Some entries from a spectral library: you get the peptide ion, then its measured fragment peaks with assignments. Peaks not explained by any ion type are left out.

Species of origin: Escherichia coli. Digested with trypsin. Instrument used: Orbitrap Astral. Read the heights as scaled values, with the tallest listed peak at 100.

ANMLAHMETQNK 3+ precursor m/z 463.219
110.071 (23%) (H immonium)
129.102 (52%) (y1-H2O)
147.112 (32%) (y1)
169.061 (50%) (b2-NH3)
186.087 (81%) (b2)
209.103 (65%) (internal-AH)
261.155 (20%) (y2)
300.101 (56%) (b3-NH3)
316.167 (29%) (internal-MLA)
444.205 (96%) (y7++)
479.723 (100%) (y8++)
536.265 (44%) (y9++)
601.784 (48%) (y10++)
650.293 (27%) (y11-NH3++)
658.807 (36%) (y11++)
750.344 (51%) (y6)
887.402 (51%) (y7)
958.439 (28%) (y8)
Confidence: 99%